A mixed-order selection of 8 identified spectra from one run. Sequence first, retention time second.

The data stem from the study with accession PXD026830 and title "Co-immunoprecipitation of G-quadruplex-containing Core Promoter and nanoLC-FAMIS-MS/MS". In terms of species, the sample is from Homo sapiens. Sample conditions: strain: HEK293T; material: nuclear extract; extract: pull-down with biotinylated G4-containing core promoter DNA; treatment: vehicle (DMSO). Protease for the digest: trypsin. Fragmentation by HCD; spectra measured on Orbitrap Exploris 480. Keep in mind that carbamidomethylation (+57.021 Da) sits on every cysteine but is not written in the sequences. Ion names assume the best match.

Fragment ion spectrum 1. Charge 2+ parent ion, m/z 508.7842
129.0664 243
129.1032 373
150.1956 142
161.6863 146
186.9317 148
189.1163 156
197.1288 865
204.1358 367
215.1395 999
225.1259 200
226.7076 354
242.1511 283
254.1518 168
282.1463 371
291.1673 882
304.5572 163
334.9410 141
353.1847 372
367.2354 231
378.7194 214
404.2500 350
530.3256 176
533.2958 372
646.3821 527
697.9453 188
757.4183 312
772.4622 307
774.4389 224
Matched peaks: y2 (204.1358) | y3 (291.1673) | y4 (404.2500) | y5 (533.2958) | y6 (646.3821) | y7 (774.4389) | y1-H2O (129.1032) | y7-NH3 (757.4183) | y7-H2O 2+ (378.7194) | b2-H2O (225.1259) | b3-H2O (353.1847) | a2 (215.1395) | internal-IQ (242.1511)
Likeliest peptide: EIQLEISGK (secure, 99%)
Retention time: 51.9 min

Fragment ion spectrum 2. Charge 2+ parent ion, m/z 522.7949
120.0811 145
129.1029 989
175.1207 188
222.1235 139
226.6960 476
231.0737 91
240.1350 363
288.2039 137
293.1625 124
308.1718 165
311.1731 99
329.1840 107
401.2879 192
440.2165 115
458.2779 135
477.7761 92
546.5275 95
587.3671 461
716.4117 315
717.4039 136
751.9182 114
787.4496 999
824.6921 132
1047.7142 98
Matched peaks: y1 (175.1207) | y2 (288.2039) | y3 (401.2879) | y4 (587.3671) | y5 (716.4117) | y6 (787.4496) | y7 2+ (458.2779) | b3 (329.1840) | b2-H2O (240.1350) | b3-H2O (311.1731) | b4-H2O (440.2165)
Likeliest peptide: EKAEWLLR (secure, 99%)
Retention time: 44.2 min

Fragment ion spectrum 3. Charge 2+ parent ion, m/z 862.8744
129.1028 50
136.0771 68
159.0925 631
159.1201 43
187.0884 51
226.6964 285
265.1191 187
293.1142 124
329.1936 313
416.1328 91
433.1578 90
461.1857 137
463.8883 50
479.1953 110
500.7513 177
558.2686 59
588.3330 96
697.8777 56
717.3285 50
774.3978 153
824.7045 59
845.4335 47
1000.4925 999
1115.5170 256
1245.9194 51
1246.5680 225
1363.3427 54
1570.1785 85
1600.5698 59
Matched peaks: y3 (329.1936) | y5 (588.3330) | y7 (774.3978) | y9 (1000.4925) | y9 2+ (500.7513) | y10 (1115.5170) | y10 2+ (558.2686) | y11 (1246.5680) | b2 (293.1142) | b3 (479.1953) | b3-H2O (461.1857) | a2 (265.1191) | internal-WMD (433.1578) | imm Y (136.0771) | imm W (159.0925)
Likeliest peptide: EYWMDPEGEMKPGR (secure, 99%)
Retention time: 75.6 min

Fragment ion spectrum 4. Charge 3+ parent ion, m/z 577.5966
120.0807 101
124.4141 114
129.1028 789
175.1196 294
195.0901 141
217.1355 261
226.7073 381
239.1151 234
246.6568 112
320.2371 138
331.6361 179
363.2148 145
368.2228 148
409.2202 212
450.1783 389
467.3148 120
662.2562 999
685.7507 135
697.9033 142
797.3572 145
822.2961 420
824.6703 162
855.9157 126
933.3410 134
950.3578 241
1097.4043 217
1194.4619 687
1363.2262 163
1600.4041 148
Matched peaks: y1 (175.1196) | y3 (450.1783) | y5 (662.2562) | y5 2+ (331.6361) | y6 (822.2961) | y7 (950.3578) | y8 (1097.4043) | y9 (1194.4619) | y13 2+ (797.3572) | b2 (239.1151) | b4 (409.2202) | imm F (120.0807)
Likeliest peptide: HTGIKPFQCPDCDR (secure, 99%)
Retention time: 20.9 min

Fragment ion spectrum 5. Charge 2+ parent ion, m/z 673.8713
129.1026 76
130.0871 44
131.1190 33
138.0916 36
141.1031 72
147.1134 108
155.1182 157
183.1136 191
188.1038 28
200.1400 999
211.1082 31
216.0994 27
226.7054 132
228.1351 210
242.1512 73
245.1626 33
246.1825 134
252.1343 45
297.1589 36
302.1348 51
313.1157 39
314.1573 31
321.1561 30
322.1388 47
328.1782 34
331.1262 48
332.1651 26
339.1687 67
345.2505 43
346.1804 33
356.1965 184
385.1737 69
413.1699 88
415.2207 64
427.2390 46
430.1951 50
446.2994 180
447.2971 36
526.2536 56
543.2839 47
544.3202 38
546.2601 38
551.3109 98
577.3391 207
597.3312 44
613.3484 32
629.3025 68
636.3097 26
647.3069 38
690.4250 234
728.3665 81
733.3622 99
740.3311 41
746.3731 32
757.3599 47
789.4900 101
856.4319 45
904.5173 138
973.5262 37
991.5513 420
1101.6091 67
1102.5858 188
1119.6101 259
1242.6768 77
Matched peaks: y1 (147.1134) | y2 (246.1825) | y3 (345.2505) | y4 (446.2994) | y5 (577.3391) | y6 (690.4250) | y7 (789.4900) | y8 (904.5173) | y9 (991.5513) | y10 (1119.6101) | b2 (228.1351) | b3 (356.1965) | y1-H2O (129.1026) | y1-NH3 (130.0871) | y10-H2O (1101.6091) | y10-NH3 (1102.5858) | b2-NH3 (211.1082) | b3-NH3 (339.1687) | a2 (200.1400) | internal-QS-CO (188.1038) | internal-QS (216.0994) | internal-LQ (242.1512) | internal-SDV (302.1348) | internal-QSD-H2O (313.1157) | internal-QSD (331.1262) | internal-MTV (332.1651) | internal-LMT (346.1804) | internal-SDVL (415.2207) | internal-QSDV (430.1951)
Likeliest peptide: NLQSDVLMTVVK (secure, 99%)
Retention time: 103.9 min

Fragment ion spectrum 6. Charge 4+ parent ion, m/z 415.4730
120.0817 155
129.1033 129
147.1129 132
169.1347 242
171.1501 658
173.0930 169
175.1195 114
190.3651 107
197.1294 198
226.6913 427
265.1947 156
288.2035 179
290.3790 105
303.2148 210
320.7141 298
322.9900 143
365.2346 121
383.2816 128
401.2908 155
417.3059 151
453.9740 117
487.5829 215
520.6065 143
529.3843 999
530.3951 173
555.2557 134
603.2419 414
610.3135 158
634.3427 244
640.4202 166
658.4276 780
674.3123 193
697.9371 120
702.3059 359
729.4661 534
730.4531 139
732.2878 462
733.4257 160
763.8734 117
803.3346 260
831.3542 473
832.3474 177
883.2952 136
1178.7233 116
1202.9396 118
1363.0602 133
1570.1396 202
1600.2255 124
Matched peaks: y1 (147.1129) | y2 (303.2148) | y4 (529.3843) | y4 2+ (265.1947) | y5 (658.4276) | y6 (729.4661) | y6 2+ (365.2346) | y12 3+ (487.5829) | y13 3+ (520.6065) | y1-H2O (129.1033) | y5-H2O (640.4202) | y5-H2O 2+ (320.7141) | a2 (171.1501)
Likeliest peptide: VVDRDSEEAEIIRK (secure, 99%)
Retention time: 22.7 min

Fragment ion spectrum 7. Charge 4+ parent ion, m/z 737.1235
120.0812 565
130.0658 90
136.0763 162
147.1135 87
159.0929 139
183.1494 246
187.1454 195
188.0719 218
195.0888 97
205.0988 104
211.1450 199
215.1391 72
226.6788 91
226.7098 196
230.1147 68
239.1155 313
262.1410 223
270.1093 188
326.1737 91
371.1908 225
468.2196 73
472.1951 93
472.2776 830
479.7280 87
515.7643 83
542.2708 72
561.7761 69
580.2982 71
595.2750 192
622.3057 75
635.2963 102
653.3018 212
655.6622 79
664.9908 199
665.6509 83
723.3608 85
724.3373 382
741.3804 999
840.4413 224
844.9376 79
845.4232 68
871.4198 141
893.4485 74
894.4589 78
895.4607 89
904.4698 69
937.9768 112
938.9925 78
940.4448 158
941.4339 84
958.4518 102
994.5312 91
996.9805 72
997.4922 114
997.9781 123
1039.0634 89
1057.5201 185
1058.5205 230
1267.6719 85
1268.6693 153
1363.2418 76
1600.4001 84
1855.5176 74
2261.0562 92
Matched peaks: y1 (147.1135) | y2 (262.1410) | y4 (472.2776) | y7 (741.3804) | y7 2+ (371.1908) | y8 (840.4413) | y11 (1267.6719) | y14 2+ (844.9376) | y15 2+ (894.4589) | y16 2+ (937.9768) | y17 2+ (994.5312) | b2 (239.1155) | b4 (468.2196) | b6 (653.3018) | b7 (724.3373) | b8 (871.4198) | b9 (958.4518) | b9 2+ (479.7280) | b16 3+ (622.3057) | b17 2+ (996.9805) | b17 3+ (664.9908) | b24 3+ (895.4607) | y7-H2O (723.3608) | b6-H2O (635.2963) | b9-H2O (940.4448) | internal-PL-CO (183.1494) | internal-PL (211.1450) | internal-TQ (230.1147) | internal-PGD (270.1093) | internal-DPL (326.1737) | internal-PGDPLD (595.2750) | imm F (120.0812) | imm W (159.0929)
Likeliest peptide: THTQGQAFSLSVFHHWQIVPGDPLDK (secure, 99%)
Retention time: 116.5 min

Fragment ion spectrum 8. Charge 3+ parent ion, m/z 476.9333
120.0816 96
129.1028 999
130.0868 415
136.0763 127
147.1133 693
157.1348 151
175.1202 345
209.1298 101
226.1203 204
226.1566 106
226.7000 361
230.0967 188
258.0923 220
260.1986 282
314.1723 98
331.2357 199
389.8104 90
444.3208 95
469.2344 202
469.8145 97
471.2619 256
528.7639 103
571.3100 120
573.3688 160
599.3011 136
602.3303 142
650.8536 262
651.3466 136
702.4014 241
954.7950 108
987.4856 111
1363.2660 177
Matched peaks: y1 (147.1133) | y2 (260.1986) | y3 (331.2357) | y4 (444.3208) | y5 (573.3688) | y6 (702.4014) | y10 2+ (602.3303) | y11 2+ (650.8536) | b2 (226.1566) | b5 (599.3011) | y1-H2O (129.1028) | y1-NH3 (130.0868) | b2-NH3 (209.1298) | a5 (571.3100) | precursor-NH3 3+ (471.2619) | internal-PC-CO (230.0967) | internal-PC (258.0923) | internal-ELA (314.1723)
Likeliest peptide: KPCVNKEELALK (secure, 99%)
Retention time: 17.3 min